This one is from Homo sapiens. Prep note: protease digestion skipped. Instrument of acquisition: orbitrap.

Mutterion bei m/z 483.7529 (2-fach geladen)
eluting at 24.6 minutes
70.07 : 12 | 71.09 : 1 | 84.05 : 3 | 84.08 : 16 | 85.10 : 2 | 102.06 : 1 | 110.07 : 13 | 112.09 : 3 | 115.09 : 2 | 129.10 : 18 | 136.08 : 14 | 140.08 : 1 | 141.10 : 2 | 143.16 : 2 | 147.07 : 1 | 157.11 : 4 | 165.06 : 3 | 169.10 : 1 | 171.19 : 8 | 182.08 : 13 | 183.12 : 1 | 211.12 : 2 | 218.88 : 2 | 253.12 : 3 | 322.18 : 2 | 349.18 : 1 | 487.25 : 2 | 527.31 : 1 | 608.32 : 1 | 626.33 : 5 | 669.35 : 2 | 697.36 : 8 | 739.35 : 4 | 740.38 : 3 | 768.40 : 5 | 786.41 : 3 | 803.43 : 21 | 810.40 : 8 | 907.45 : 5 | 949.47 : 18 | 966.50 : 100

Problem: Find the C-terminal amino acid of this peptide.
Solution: Y, that is, tyrosine.

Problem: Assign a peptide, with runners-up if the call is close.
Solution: RAMGARAAY
Certainty: 0.99

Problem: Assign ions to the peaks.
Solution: 966.50 is p | 136.08 is immonium Y | 182.08 is y1 | 697.36 is b7-NH3 | 810.40 is y8 | 768.40 is b8-NH3 | 626.33 is b6-NH3 | 739.35 is y7 | 253.12 is y2 | 112.09 is immonium R-NH3 | 211.12 is b2-NH3 | 487.25 is b5 | 322.18 is b6(2+) | 608.32 is y6 | 349.18 is b7-NH3(2+)

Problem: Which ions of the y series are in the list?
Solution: y1, y2, y6, y7 and y8.

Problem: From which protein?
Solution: NADH dehydrogenase [ubiquinone] flavoprotein 1, mitochondrial (NDUFV1, P49821), residues 147 to 155.

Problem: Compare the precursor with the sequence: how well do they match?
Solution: theoretical_mz=483.7505; error=+4.9 ppm.

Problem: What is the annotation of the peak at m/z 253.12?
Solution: The m/z 253.12 peak is y2, meaning the last 2 residues (AY), charge 1+.